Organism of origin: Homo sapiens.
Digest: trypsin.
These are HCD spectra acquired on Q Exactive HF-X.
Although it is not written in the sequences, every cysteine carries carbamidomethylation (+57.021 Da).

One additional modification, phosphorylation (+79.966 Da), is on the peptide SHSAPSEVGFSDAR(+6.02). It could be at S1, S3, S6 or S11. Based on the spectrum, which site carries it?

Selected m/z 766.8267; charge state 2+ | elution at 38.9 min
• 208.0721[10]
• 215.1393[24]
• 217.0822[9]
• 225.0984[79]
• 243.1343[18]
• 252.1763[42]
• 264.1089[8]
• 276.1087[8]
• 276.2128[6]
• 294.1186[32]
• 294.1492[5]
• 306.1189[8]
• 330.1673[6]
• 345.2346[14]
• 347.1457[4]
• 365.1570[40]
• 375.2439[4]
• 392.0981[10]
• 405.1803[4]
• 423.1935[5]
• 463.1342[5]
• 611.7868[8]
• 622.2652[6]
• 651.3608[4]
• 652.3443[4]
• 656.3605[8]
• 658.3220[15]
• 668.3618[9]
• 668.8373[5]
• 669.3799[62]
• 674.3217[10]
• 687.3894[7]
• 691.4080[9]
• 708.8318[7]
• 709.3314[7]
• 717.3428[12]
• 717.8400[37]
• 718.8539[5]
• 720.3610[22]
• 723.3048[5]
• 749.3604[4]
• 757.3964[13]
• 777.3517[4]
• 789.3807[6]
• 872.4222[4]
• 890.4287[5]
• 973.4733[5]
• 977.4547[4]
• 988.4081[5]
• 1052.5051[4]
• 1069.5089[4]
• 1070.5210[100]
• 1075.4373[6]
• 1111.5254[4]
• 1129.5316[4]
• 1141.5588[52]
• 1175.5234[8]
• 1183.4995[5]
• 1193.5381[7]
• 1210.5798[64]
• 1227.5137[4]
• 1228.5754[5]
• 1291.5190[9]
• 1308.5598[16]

The position is S3, as in SHS(+79.97)APSEVGFSDAR(+6.02). Fits S3, not S1: b_2+ at 225.0984, y_13++ at 723.3048 and y_12+ at 1308.5598. Take b_3+ at 392.0981, y_10+ at 1070.5210 and y_11+ at 1141.5588: this evidence fits S3 and not S6. The assignment to S3 agrees with y_6+ at 658.3220, y_10+ at 1070.5210 and y_11+ at 1141.5588, while the assignment to S11 does not.

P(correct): 99%
Fragment annotation:
mz,ion
1070.5210,y_10+
225.0984,b_2+
1210.5798,y_12-H3PO4+
1141.5588,y_11+
252.1763,y_2+
365.1570,b_4-H3PO4+
717.8400,precursor-H3PO4++
294.1186,b_3-H3PO4+
1308.5598,y_12+
658.3220,y_6+
757.3964,y_7+
392.0981,b_3+
674.3217,y_13-H3PO4++
1291.5190,y_12-NH3+
217.0822,int. SE
463.1342,b_4+
973.4733,y_9+
723.3048,y_13++
1183.4995,b_12-H3PO4+
1052.5051,y_10-H2O+
777.3517,b_8-H3PO4+